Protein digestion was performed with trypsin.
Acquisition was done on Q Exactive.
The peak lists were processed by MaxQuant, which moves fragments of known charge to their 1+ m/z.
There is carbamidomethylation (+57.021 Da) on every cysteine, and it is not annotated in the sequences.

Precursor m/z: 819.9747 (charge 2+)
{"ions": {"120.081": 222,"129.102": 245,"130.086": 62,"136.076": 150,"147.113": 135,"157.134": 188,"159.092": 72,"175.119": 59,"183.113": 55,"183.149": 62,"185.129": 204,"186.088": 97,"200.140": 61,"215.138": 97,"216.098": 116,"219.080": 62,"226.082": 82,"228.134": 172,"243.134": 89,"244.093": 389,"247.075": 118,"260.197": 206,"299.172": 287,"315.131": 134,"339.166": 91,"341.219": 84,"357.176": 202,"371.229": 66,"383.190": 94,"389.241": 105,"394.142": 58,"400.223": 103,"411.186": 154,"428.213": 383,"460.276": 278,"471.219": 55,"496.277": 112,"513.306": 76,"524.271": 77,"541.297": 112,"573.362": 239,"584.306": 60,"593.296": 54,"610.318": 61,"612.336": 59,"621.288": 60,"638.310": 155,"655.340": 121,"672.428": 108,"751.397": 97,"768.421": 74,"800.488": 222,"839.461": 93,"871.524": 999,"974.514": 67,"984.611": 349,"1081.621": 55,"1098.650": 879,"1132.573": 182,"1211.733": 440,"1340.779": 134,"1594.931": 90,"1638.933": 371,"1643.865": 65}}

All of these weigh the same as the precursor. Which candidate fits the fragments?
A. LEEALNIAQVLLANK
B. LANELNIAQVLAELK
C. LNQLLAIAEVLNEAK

Chosen: B (LANELNIAQVLAELK). Matching b and y ions: 2 for A, 19 for B and 2 for C.

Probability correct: 0.99
Explained peaks:
129.10 y1-H2O
130.09 y1-NH3
147.11 y1
157.13 a2
185.13 b2
186.09 int(AN)
200.14 int(LN-CO)
215.14 int(EL-CO)
216.10 int(NE-CO)
226.08 int(NE-H2O)
228.13 int(LN)
243.13 int(EL)
244.09 int(NE)
260.20 y2
299.17 b3
315.13 int(ANE)
339.17 int(NEL-H2O)
341.22 int(LNI)
357.18 int(NEL)
371.23 y3-H2O
389.24 y3
411.19 b4-NH3
428.21 b4
460.28 y4
471.22 int(NELN)
513.31 a5
524.27 b5-NH3
541.30 b5
573.36 y5
638.31 b6-NH3
655.34 b6
672.43 y6
751.40 b7-NH3
768.42 b7
800.49 y7
839.46 b8
871.52 y8
984.61 y9
1081.62 y10-NH3
1098.65 y10
1211.73 y11
1340.78 y12
1638.93 p